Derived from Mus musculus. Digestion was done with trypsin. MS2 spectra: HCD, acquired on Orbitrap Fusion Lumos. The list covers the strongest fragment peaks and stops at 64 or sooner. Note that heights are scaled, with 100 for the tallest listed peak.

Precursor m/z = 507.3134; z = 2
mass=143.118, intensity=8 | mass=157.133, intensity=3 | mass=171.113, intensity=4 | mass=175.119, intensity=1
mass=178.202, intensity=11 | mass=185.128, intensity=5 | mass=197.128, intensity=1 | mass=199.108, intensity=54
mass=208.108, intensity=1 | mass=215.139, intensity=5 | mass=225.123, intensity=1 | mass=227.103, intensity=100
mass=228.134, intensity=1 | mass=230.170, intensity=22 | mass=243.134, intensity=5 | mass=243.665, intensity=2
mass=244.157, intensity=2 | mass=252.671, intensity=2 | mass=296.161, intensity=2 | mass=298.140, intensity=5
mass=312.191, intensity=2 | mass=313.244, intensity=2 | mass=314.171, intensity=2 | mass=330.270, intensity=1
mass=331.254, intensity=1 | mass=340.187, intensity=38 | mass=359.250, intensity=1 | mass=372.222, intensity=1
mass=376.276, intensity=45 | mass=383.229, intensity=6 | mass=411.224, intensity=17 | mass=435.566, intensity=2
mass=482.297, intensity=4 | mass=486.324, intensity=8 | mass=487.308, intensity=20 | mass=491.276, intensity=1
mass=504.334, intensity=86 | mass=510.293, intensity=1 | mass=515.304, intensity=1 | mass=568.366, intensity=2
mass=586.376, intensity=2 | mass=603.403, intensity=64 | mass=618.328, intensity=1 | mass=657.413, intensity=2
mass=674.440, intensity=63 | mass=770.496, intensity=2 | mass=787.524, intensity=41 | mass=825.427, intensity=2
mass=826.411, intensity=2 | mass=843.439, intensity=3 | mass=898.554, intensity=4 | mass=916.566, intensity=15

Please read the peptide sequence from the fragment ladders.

The neutral mass calculated from the precursor m/z 507.3134 and charge 2+ is 1012.612 Da.

y-ion series, C-terminus onward, starting at 19.018 (water plus a proton):
y1 376.276: +357.258 = K(+229.16)
y2 504.334: +128.058 = Q
y3 603.403: +99.069 = V
y4 674.440: +71.037 = A
y5 787.524: +113.084 = L/I
y6 916.566: +129.042 = E
How far from the last y ion to MH+? 97.05 = P

The b ions, taken from the N-terminus, build up from a proton (1.007):
b2 227.103: +226.096 = a gap consistent with E + P
b3 340.187: +113.084 = L/I
b4 411.224: +71.037 = A
b5 510.293: +99.069 = V
Step from the final b ion to the whole peptide (MH+ - H2O): 485.32 = a gap consistent with K(+229.16) + Q

The peptide assignment is PELAVQK[+229.1629], for which the calculated mass is 1012.612 Da. The masses do not tell L from I, so that choice is not read from the ladders.

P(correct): 99%
Assignments:
143.118,AV-CO internal
157.133,LA-CO internal
171.113,AV internal
185.128,LA internal
199.108,a2
215.139,EL-CO internal
225.123,EL-H2O internal
227.103,b2
228.134,VQ internal
230.170,intact tag
243.134,EL internal
296.161,ELA-H2O internal
312.191,a3
314.171,ELA internal
340.187,b3
359.250,y1-NH3
376.276,y1
383.229,a4
411.224,b4
482.297,a5
486.324,y2-H2O
487.308,y2-NH3
504.334,y2
510.293,b5
586.376,y3-NH3
603.403,y3
657.413,y4-NH3
674.440,y4
770.496,y5-NH3
787.524,y5
898.554,y6-H2O
916.566,y6